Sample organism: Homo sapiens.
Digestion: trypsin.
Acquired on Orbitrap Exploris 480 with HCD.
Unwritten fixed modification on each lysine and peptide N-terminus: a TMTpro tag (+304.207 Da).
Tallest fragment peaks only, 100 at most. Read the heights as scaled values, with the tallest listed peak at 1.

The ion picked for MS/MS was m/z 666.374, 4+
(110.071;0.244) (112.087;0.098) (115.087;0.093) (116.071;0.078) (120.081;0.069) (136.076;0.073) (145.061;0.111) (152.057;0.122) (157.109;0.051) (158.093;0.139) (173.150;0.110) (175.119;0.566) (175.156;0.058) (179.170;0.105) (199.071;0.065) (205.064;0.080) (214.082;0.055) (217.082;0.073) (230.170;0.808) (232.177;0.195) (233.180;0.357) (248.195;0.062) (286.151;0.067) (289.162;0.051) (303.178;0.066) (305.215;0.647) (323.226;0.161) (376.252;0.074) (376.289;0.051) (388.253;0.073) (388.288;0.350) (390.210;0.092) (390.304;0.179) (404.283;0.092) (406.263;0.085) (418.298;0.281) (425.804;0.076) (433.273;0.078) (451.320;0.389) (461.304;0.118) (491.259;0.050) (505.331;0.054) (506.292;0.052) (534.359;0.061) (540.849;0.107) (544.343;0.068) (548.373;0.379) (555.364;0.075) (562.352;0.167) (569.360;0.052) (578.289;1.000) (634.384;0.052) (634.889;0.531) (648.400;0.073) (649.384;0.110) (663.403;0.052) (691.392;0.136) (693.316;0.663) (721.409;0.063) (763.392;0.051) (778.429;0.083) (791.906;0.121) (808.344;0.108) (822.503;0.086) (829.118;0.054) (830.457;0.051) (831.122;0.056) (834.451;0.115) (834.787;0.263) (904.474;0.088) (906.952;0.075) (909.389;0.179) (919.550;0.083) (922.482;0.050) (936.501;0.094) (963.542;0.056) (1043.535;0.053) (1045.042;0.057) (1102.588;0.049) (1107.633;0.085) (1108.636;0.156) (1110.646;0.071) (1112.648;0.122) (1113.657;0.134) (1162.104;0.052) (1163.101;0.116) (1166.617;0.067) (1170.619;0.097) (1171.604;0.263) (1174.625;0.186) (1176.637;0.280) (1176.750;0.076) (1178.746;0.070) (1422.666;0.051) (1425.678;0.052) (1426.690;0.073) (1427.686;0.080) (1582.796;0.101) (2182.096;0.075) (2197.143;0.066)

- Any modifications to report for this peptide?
  None to report.

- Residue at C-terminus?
  Arginine (R)

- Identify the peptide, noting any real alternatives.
  LKTEGPSKTDDSTSGAR
Match probability: 0.99

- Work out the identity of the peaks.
  imm R-NH3 112.087
y1-H2O 157.109
y1-NH3 158.093
y1 175.119
y3-NH3 286.151
y3 303.178
cleaved tag 305.215
y4 390.210
a1 390.304
b1 418.298
b2^2+ 425.804
y5 491.259
b4^2+ 540.849
b5^2+ 569.360
y6 578.289
internal KTD 649.384
internal KTE 663.403
y7 693.316
y12^2+ 763.392
y13^2+ 791.906
y8 808.344
y15^2+ 906.952
y9 909.389
y13 1582.796

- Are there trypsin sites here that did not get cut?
  2 skipped, after K2 and K8.

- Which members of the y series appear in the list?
  y1, y3, y4, y5, y6, y7, y8, y9, y12, y13 and y15.